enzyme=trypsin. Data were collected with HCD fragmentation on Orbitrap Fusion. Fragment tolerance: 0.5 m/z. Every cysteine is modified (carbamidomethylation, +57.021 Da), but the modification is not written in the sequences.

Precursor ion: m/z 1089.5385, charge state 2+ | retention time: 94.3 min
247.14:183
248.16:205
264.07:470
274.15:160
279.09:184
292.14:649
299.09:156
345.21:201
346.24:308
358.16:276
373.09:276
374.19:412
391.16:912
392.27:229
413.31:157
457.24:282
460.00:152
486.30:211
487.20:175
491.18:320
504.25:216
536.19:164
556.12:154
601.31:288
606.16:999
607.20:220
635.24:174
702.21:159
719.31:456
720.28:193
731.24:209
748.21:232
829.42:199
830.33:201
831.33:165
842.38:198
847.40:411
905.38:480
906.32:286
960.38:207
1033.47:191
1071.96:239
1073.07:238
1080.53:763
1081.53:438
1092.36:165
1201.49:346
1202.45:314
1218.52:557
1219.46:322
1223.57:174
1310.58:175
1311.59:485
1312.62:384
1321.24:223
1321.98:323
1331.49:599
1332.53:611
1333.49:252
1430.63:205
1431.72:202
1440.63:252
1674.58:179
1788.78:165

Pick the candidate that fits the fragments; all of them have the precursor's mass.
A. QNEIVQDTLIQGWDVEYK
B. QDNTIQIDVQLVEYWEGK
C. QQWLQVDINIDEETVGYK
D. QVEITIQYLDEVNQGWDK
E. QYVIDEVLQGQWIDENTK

Answer: E

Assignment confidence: 0.99
Fragment ions: y2 at 248.16; a2 at 264.07; b2-H2O at 274.15; b2 at 292.14; y3-NH3 at 345.21; b3-H2O at 373.09; b3-NH3 at 374.19; b3 at 391.16; b3+i at 392.27; b4-H2O at 486.30; y4 at 491.18; b4 at 504.25; b5-H2O at 601.31; y5 at 606.16; y5+i at 607.20; y6-NH3 at 702.21; y6 at 719.31; b6-NH3 at 731.24; b6 at 748.21; b7-H2O at 829.42; b7-NH3 at 830.33; b7 at 847.40; y7 at 905.38; y7+i at 906.32; b8 at 960.38; y8 at 1033.47; parent-H2O²⁺ at 1080.53; y10-NH3 at 1201.49; y10-NH3+i at 1202.45; y10 at 1218.52; y10+i at 1219.46; y11 at 1331.49; y11+i at 1332.53; y12 at 1430.63; y12+i at 1431.72